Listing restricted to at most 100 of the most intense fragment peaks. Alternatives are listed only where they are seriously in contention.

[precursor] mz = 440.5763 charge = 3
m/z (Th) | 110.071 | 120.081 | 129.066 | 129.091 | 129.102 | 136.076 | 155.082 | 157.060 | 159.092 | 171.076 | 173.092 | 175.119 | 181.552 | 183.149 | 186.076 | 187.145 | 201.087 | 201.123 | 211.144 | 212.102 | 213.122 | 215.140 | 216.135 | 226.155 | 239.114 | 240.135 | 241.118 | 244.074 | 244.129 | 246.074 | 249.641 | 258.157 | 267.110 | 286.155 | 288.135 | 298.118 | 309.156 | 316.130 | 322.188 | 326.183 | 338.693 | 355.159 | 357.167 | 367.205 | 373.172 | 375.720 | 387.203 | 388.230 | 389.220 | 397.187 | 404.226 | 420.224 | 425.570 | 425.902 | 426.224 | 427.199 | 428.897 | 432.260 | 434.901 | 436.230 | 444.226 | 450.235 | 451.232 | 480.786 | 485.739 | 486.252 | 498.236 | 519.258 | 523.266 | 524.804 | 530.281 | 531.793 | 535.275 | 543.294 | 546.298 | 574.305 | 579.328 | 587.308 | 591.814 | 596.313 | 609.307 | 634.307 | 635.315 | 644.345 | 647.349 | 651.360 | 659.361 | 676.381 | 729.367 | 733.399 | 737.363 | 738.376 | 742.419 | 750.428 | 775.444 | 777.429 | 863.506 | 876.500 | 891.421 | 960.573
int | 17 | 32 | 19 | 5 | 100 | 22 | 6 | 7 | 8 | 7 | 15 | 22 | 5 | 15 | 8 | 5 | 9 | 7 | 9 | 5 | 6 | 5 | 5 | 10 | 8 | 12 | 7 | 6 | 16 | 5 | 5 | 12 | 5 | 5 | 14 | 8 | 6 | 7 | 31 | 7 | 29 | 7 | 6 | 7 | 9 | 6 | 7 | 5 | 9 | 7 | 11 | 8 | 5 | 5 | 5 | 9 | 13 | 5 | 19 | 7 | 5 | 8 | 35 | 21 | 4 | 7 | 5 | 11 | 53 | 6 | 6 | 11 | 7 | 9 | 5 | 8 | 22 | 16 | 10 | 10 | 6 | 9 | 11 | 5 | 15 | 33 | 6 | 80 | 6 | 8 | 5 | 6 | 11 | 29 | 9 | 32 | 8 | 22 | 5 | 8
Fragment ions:
y1 +R 175.119
y2 +F 322.188
y3 +E 451.232
y4 +K 579.328
y5 +P 676.381
y5++ 338.693
y6 +T 777.429
y6++ 389.220
y7 +V 876.500
y8++ +W 531.793
y9++ +E 596.313
b3 +KEW 444.226
b4 +V 543.294
b5 +T 644.345
y9-H2O++ 587.308
b2-H2O 240.135
b2-NH3 241.118
b3-NH3 427.199
parent-NH3+++ 434.901
internal WVT 387.203
imm F 120.081
imm W 159.092
Proposed peptide: KEWVTPKEFR [almost certain, 99%]
Elemental formula: C62H94N16O16; Error: +2.8 ppm; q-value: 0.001; Organism: Homo sapiens; Residues the ladder does not order: none

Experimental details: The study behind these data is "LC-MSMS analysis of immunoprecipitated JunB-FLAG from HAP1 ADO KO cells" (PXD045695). Sample species: Homo sapiens. Sample details: strain: HAP1; material: cells; genotype: ADO knockout, transfected with JUNB-FLAG plasmid; health: chronic myelogenous leukemia derived cell line; treatment: non-targeting control siRNA; dose: 25 nM siRNA; medium: IMDM; extract: JUNB-FLAG immunoprecipitation (Flag-Trap), Arg-C digest. Instrument: Orbitrap Eclipse (fragmentation by HCD).